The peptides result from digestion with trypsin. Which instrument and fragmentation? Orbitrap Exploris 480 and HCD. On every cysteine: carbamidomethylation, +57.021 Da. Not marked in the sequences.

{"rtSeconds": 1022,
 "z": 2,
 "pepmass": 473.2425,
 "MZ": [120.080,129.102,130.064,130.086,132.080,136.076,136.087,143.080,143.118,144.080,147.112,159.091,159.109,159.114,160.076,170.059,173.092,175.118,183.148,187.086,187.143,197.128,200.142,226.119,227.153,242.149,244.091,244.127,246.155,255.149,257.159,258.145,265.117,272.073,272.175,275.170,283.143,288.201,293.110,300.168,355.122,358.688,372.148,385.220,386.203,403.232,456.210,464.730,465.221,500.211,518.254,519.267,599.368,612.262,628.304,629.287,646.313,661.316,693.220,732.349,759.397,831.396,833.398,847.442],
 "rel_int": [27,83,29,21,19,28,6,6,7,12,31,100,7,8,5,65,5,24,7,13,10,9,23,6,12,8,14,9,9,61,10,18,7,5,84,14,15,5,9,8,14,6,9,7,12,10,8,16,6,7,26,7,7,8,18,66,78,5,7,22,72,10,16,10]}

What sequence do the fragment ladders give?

Taking the precursor at m/z 473.2425 with its charge of 2+, we get a neutral mass of 944.470 Da.

y series, read from the C-terminus, starting from water plus a proton (19.018):
y1 147.112: +128.094 = K
y2 275.170: +128.058 = Q
y3 403.232: +128.062 = Q
y4 518.254: +115.022 = D
y5 646.313: +128.059 = Q
y6 759.397: +113.084 = L/I
Going from the last y ion to the whole peptide (MH+): 186.08 = W

Assigned peptide WLQDQQK, theoretical mass 944.472 Da. Caveat: nothing in these steps tells L from I.

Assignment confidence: 99%
Assigned peaks:
imm. W: 159.091
a2: 272.175
y1-H2O: 129.102
y5: 646.313
y6: 759.397
y5-NH3: 629.287
y1: 147.112
y4: 518.254
y1-NH3: 130.086
y2-NH3: 258.145
y5-H2O: 628.304
parent-NH3^2+: 464.730
y2: 275.170
internal QD: 244.091
y3-NH3: 386.203
y3: 403.232
y2-H2O: 257.159
internal QDQ: 372.148
b2: 300.168
internal LQ: 242.149
y3-H2O: 385.220
internal QDQQ: 500.211